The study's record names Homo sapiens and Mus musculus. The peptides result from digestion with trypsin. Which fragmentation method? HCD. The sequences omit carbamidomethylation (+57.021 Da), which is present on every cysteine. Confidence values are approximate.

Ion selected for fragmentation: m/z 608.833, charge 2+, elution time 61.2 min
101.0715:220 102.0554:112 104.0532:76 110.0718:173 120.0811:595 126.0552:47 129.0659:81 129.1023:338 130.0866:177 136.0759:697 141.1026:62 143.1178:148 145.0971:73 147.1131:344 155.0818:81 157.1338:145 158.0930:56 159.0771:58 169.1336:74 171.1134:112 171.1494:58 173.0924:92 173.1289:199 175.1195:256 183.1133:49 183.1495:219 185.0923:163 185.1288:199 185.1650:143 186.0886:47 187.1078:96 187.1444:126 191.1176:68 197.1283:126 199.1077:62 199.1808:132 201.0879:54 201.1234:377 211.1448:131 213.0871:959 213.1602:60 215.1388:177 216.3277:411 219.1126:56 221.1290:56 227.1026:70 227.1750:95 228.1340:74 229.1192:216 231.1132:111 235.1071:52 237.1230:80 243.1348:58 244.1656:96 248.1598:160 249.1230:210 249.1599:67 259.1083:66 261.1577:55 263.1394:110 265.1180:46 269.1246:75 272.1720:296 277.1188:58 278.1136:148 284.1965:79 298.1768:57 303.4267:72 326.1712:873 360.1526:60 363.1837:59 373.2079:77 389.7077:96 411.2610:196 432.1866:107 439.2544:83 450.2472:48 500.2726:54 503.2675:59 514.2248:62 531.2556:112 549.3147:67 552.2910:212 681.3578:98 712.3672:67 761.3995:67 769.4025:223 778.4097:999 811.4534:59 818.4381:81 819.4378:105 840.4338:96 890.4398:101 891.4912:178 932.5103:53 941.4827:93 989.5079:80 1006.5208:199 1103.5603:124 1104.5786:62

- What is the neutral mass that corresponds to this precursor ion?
  It is 1215.651 Da, since (m/z − 1.00728) × 2 gives that value.

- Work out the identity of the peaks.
  147.1131 is y1 +K, 248.1598 is y2 +T, 681.3578 is y6, 778.4097 is y7 +P, 389.7077 is y7 2+, 891.4912 is y8 +L, 1006.5208 is y9 +D, 552.2910 is y10 2+ +P, 211.1448 is b2 +LP, 326.1712 is b3 +D, 439.2544 is b4 +L, 129.1023 is y1-H2O, 130.0866 is y1-NH3, 183.1495 is a2, 298.1768 is a3, 411.2610 is a4, 269.1246 is int PGN, 432.1866 is int PGNY, 531.2556 is int PGNYV, 136.0759 is Imm-Y

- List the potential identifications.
  LPDLPGNYVTK (confidence 99%)
Likely co-fragmented peptide: EFTAGYVQFR (2+), giving 175.1195 is y1, 277.1188 is b2, 450.2472 is y3, 549.3147 is y4, 769.4025 is y6, 840.4338 is y7, 941.4827 is y8